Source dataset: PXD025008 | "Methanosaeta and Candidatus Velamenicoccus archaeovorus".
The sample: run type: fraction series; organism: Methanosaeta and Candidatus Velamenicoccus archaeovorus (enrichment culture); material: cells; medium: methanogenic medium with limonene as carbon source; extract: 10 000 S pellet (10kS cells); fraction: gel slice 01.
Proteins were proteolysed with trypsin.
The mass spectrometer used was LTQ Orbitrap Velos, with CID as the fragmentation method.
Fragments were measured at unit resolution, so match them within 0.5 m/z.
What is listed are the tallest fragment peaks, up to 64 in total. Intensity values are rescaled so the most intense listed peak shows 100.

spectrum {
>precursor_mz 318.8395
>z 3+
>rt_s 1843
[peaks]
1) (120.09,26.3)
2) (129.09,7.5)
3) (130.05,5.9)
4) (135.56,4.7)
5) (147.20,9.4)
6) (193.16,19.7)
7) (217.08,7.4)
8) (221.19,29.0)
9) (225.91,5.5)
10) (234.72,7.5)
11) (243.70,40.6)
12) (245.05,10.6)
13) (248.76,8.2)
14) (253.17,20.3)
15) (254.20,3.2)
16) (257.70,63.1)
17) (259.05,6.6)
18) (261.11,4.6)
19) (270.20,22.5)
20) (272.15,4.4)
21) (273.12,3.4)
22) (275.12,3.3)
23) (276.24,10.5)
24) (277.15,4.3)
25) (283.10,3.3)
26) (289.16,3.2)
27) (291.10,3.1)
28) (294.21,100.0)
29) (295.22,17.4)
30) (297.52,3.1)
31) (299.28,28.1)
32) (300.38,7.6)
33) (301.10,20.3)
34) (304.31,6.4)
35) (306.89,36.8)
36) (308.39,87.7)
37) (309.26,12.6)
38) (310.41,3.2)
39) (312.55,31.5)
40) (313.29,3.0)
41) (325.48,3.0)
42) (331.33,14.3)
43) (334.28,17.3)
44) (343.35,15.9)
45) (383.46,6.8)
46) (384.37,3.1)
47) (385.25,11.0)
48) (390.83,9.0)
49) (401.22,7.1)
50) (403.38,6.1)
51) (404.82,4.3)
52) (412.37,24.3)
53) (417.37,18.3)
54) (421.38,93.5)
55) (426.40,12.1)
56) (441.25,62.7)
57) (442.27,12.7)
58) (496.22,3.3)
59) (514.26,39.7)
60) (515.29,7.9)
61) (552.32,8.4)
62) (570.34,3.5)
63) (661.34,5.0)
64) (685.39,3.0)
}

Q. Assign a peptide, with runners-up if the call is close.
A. LRDEFFK
Certainty: 0.99
Not ruled out: -

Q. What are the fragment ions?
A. 120.09 F immonium, 147.20 y1, 193.16 b3++, 221.19 y3++, 248.76 b4-H2O++, 253.17 b2-NH3, 257.70 b4++, 270.20 b2, 276.24 y2-H2O, 294.21 y2, 331.33 b5++, 334.28 y5-H2O++, 343.35 y5++, 385.25 b3, 404.82 b6++, 412.37 y6-H2O++, 421.38 y6++, 441.25 y3, 442.27 y3 M+1, 514.26 b4, 515.29 b4 M+1, 570.34 y4, 661.34 b5, 685.39 y5

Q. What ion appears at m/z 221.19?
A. m/z 221.19 is identified as y3++, representing the last 3 residues (FFK), charge 2+.

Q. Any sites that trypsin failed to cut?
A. 1, on the C-terminal side of R2.

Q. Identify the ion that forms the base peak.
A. m/z 294.21 = y2; the last 2 residues (FK), charge 1+.

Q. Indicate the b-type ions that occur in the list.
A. b2, b3, b4, b5 and b6.